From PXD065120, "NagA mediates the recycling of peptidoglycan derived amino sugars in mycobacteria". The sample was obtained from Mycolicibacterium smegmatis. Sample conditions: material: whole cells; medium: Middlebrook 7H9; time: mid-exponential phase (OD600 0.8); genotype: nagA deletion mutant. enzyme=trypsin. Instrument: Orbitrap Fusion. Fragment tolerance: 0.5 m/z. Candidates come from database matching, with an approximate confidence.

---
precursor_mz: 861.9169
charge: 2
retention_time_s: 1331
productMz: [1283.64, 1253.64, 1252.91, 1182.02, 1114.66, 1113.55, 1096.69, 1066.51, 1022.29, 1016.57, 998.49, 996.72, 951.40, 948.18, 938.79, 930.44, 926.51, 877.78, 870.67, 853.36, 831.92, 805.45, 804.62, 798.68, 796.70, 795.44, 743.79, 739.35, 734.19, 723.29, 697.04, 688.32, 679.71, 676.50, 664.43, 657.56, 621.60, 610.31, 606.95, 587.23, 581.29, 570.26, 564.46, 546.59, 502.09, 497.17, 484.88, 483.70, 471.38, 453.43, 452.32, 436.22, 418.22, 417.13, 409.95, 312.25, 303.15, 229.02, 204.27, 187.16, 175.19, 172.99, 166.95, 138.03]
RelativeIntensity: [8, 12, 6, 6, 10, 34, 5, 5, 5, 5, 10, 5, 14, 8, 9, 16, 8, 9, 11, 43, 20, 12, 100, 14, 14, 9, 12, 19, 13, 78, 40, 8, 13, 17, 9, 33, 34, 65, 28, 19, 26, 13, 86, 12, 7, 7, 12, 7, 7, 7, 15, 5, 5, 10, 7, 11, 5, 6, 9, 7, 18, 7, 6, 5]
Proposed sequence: DAQRGEQAAADIGHGAR - confident, 99%
Bonds covered: 11 of 16 | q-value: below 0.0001 | Protein match: Oxidoreductase, short chain dehydrogenase/reductase family protein (MSMEG_6753, A0R723) | Location: 38-54 | Species: Mycolicibacterium smegmatis | Neutral mass: 1721.819 Da
Peak assignments: 175.19 y1, 187.16 b2, 303.15 y3, 471.38 b4, 497.17 y5, 610.31 y6, 657.56 b6, 796.70 y8, 804.62 y16^2, 853.36 parent-H2O^2, 998.49 b10, 1066.51 y11, 1096.69 b11-NH3, 1113.55 b11, 1114.66 b11 M+1, 1283.64 b13